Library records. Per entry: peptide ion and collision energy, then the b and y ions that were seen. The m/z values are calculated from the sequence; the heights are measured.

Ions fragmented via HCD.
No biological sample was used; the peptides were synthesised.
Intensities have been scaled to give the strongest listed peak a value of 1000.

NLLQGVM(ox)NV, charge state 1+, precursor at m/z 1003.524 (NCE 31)
[
341.218 [1000] (b3)
228.134 [961] (b2)
379.165 [915] (y3)
526.298 [460] (b5)
625.367 [341] (b6)
663.313 [307] (y6)
478.233 [185] (y4)
776.397 [174] (y7)
469.277 [147] (b4)
535.254 [115] (y5)
232.129 [107] (y2)
772.402 [101] (b7)
]

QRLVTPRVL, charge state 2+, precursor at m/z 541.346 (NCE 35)
[
426.264 [1000] (b7++)
797.524 [831] (y7)
585.372 [548] (y5)
598.367 [518] (b5)
684.440 [510] (y6)
484.324 [450] (y4)
475.798 [312] (b8++)
285.167 [250] (b2)
497.319 [185] (b4)
477.316 [112] (y8++)
231.170 [98] (y2)
132.102 [96] (y1)
398.251 [44] (b3)
387.271 [38] (y3)
299.687 [19] (b5++)
]

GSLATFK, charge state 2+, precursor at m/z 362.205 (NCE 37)
[
294.181 [1000] (y2)
147.113 [857] (y1)
466.266 [617] (y4)
395.229 [428] (y3)
145.061 [216] (b2)
579.350 [102] (y5)
258.145 [22] (b3)
290.179 [2] (y5++)
]